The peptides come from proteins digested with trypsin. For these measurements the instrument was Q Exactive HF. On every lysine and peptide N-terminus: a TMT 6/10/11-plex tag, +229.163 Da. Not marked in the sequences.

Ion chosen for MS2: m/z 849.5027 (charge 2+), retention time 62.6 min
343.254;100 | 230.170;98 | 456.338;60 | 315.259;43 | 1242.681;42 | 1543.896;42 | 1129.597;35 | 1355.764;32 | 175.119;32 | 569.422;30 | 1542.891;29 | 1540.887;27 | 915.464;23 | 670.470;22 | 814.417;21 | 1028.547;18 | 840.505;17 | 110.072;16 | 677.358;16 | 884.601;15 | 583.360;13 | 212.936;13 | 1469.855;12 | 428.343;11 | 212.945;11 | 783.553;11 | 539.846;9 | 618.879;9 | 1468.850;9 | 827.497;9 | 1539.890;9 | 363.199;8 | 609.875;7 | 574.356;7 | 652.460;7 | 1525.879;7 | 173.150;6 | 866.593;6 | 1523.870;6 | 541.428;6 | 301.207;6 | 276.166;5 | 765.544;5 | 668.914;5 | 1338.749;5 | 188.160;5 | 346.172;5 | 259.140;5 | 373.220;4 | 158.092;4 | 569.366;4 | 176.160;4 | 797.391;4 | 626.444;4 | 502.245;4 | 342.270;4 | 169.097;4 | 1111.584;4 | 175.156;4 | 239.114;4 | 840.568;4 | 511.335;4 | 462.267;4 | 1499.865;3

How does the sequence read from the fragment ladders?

For the precursor at m/z 849.5027 in charge state 2+, the neutral mass is 1696.991 Da.

y ladder, read from the C-terminal end, beginning with water plus a proton (19.018):
y1 175.119: +156.101 = R
y2 276.166: +101.047 = T
y3 363.199: +87.033 = S
y4 462.267: +99.068 = V
y ion 677.358: +215.091 = a gap, perhaps N + T, or Q + S
y ion 814.417: +137.059 = H
y ion 915.464: +101.047 = T
y ion 1028.547: +113.083 = L/I
y ion 1129.597: +101.050 = T
y ion 1242.681: +113.084 = L/I
y ion 1355.764: +113.083 = L/I
Delta (MH+ - last y): 342.23 = L/I with the terminal +229.16

Here is the b series, read from the N-terminus and starting from a proton (1.007):
b1 343.254: +342.247 = L/I with the terminal +229.16
b2 456.338: +113.084 = L/I
b3 569.422: +113.084 = L/I
b4 670.470: +101.048 = T
b5 783.553: +113.083 = L/I
b6 884.601: +101.048 = T

From these steps alone: LLLTLTH[215.091]VSTR. Leu and Ile weigh the same, so both are written L.

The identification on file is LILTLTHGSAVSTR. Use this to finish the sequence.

215.091: GSA, 215.091 by calculation
Peptide mass: 1697.004 Da (calculated).

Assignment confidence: 99%
Fragment annotation: 110.072: imm(H); 158.092: y1-NH3; 175.119: y1; 230.170: whole tag; 239.114: int TH; 259.140: y2-NH3; 276.166: y2; 315.259: a1; 343.254: b1; 346.172: y3-NH3; 363.199: y3; 428.343: a2; 456.338: b2; 462.267: y4; 511.335: b7++; 539.846: b8++; 541.428: a3; 569.422: b3; 574.356: b9-H2O++; 583.360: b9++; 609.875: b10-H2O++; 618.879: b10++; 652.460: b4-H2O; 670.470: b4; 677.358: y7; 765.544: b5-H2O; 783.553: b5; 797.391: y8-NH3; 814.417: y8; 840.505: parent-H2O++; 866.593: b6-H2O; 884.601: b6; 915.464: y9; 1028.547: y10; 1111.584: y11-H2O; 1129.597: y11; 1242.681: y12; 1338.749: y13-NH3; 1355.764: y13